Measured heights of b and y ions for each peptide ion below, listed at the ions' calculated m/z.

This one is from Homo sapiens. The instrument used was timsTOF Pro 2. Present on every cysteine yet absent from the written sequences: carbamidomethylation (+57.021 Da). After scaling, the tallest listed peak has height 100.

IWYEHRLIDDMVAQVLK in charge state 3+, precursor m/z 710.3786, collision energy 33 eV
260.197 19 y2
300.171 39 b2
359.265 15 y3
443.222 17 b6^2
463.234 4 b3
487.324 15 y4
499.764 32 b7^2
556.306 21 b8^2
558.361 31 y5
592.277 14 b4
613.819 11 b9^2
622.850 12 y11^2
657.429 8 y6
671.333 19 b10^2
700.900 18 y12^2
729.336 9 b5
736.853 25 b11^2
769.430 18 y13^2
786.387 10 b12^2
788.470 18 y7
821.906 23 b13^2
833.951 28 y14^2
885.437 14 b6
885.935 12 b14^2
903.497 22 y8
915.483 100 y15^2
935.469 14 b15^2
992.011 14 b16^2
998.521 15 b7
1008.522 30 y16^2
1018.524 20 y9
1131.608 6 y10
1244.692 4 y11
1341.659 6 b10
1472.699 4 b11
1642.805 7 b13

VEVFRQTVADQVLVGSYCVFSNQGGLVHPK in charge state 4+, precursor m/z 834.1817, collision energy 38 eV
229.118 33 b2
244.166 27 y2
328.187 16 b3
430.735 52 b7^2
475.255 39 b4
480.269 28 b8^2
515.788 3 b9^2
518.780 34 y10^2
573.301 38 b10^2
593.377 29 y5
631.356 29 b5
637.330 59 b11^2
650.398 43 y6
686.865 64 b12^2
707.420 20 y7
721.864 40 y13^2
743.407 24 b13^2
759.415 20 b6
792.941 60 b14^2
821.452 34 b15^2
835.478 53 y8
846.912 20 y15^2
860.462 23 b7
875.422 100 y16^2
924.957 41 y17^2
946.499 20 b17^2
949.521 42 y9
959.531 37 b8
981.499 79 y18^2
1030.568 35 b9
1031.033 39 y19^2
1036.553 35 y10
1076.049 24 b19^2
1095.062 39 y20^2
1145.595 21 b10
1152.576 24 y21^2
1183.622 42 y11
1273.654 27 b11
1282.690 13 y12
1372.722 37 b12

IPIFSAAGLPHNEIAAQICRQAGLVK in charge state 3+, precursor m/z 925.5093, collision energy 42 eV
324.228 36 b3
471.297 48 b4
487.324 36 y5
558.329 23 b5
609.835 73 b12^2
629.366 22 b6
700.403 72 b7
757.424 35 b8
870.508 41 b9
953.010 75 y17^2
967.561 21 b10
1038.063 100 y19^2
1044.598 43 y9
1073.581 44 y20^2
1104.620 14 b11
1109.100 53 y21^2
1144.602 51 b21^2
1152.616 42 y22^2
1180.121 16 b22^2
1218.663 51 b12
1226.150 78 y23^2
1265.173 42 b24^2
1282.692 33 y24^2
1314.708 41 b25^2
1314.731 11 y12
1427.815 36 y13

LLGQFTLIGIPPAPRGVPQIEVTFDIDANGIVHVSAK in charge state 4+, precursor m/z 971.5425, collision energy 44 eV
404.250 75 y4
412.255 28 b4
498.285 100 y10^2
541.309 35 y5
559.324 6 b5
640.378 54 y6
660.372 62 b6
743.388 65 y14^2
773.456 38 b7
810.483 47 y8
886.540 33 b8
924.526 7 y9
943.561 44 b9
995.563 49 y10
1056.645 56 b10
1110.590 41 y11
1149.173 42 b22^2
1338.701 21 y13
1365.732 56 y26^2
1414.259 21 y27^2

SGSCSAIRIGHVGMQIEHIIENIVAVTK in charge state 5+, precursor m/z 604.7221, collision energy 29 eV
418.266 93 y4
517.334 98 y5
618.869 78 y11^2
707.340 100 b14^2
744.461 28 y7
819.378 64 b8
873.504 37 y8
897.993 35 y16^2
947.527 78 y17^2
986.588 46 y9
989.483 72 b10
1099.672 79 y10
1195.589 49 b22^2
1478.858 72 y13

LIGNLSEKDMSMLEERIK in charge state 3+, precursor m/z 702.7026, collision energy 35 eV
284.197 34 b3
394.237 38 y6^2
416.298 39 y3
485.764 68 b9^2
503.273 30 y8^2
511.324 17 b5
545.341 18 y4
568.794 13 y9^2
598.356 25 b6
674.383 35 y5
690.355 24 y11^2
754.876 27 y12^2
781.384 7 b14^2
787.467 27 y6
798.392 31 y13^2
854.934 30 y14^2
911.956 30 y15^2
918.508 24 y7
923.956 24 b16^2
940.466 100 y16^2
970.520 26 b9
980.498 18 b17^2
997.008 41 y17^2
1005.540 14 y8
1101.561 23 b10
1136.580 17 y9
1188.593 18 b11
1251.607 25 y10
1319.633 46 b12
1379.702 23 y11

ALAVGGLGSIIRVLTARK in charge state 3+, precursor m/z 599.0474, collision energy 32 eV
256.166 12 b3
535.364 11 y9^2
607.391 21 y11^2
663.933 14 y12^2
692.443 17 y13^2
720.954 100 y14^2
770.488 29 y15^2
806.007 33 y16^2

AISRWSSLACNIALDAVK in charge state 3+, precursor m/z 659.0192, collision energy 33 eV
246.181 33 y2
317.218 8 y3
351.190 2 b6^2
394.706 47 b7^2
422.250 30 y8^2
432.245 55 y4
451.248 56 b8^2
486.767 26 b9^2
502.266 29 y9^2
537.784 25 y10^2
545.329 46 y5
566.782 24 b10^2
594.326 5 y11^2
614.341 30 b5
616.366 97 y6
623.803 36 b11^2
637.842 18 y12^2
680.346 54 b12^2
681.358 23 y13^2
701.373 37 b6
715.864 30 b13^2
729.451 31 y7
772.406 10 b14^2
774.398 20 y14^2
788.405 75 b7
843.493 14 y8
895.965 43 y16^2
901.489 100 b8
952.507 22 y17^2
972.526 67 b9
1003.524 61 y9
1074.561 10 y10
1132.557 27 b10
1187.645 5 y11
1246.600 45 b11
1274.677 9 y12
1359.684 13 b12
1430.721 8 b13

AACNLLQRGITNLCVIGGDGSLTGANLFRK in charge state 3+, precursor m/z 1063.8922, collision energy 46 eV
450.282 87 y3
639.844 64 y12^2
643.323 45 b6
748.446 44 y6
753.407 100 y15^2
802.941 66 y16^2
805.468 85 y7
842.935 53 b15^2
906.516 7 y8
927.483 46 b8
927.987 51 b17^2
956.498 65 b18^2
1019.600 50 y9
1106.632 21 y10
1142.580 81 b22^2
1163.653 8 y11
1193.104 67 b23^2
1278.680 36 y12
1330.719 33 y25^2
1335.702 41 y13
1392.723 19 y14
1425.763 80 b13
1505.807 50 y15
1604.875 30 y16
1684.862 50 b15